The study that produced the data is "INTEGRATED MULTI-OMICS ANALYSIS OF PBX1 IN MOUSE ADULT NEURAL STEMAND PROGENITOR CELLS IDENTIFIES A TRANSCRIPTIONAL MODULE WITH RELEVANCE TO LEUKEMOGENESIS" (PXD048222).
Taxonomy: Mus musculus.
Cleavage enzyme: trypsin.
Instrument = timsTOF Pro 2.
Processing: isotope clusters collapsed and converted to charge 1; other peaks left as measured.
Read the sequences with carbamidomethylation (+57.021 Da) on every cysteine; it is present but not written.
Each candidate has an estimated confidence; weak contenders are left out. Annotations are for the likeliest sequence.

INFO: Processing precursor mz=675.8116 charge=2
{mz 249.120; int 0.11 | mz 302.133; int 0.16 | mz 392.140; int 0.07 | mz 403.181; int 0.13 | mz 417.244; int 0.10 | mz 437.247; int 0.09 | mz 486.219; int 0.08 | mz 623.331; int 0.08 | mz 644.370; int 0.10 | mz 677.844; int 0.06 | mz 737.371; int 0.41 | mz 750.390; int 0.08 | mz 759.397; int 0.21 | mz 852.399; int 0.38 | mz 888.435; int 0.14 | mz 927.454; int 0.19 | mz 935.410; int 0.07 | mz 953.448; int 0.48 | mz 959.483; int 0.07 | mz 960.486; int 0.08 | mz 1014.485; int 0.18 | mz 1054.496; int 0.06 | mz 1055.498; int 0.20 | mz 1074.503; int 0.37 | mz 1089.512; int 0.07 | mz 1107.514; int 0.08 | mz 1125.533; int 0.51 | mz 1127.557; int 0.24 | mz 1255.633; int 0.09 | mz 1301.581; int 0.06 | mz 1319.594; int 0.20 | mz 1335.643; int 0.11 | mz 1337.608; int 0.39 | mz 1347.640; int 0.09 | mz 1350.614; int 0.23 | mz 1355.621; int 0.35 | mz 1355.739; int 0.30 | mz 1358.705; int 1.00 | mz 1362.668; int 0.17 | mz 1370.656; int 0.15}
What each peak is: {"y3": 417.244, "y5": 644.370, "y6": 759.397, "y7": 888.435, "y8": 959.483, "y9": 1074.503, "b3": 392.140, "a2": 249.120, "p": 1350.614, "y8 M+1": 960.486}
Rank 1: FEDAEDQVLER
Match confidence: strong
PTMs: none
Formula: C57H87N15O23
Monoisotopic mass: 1349.6099 Da
Bonds covered: 6 of 10
From protein: Nestin (Nes, Q6P5H2)
Location: 753-763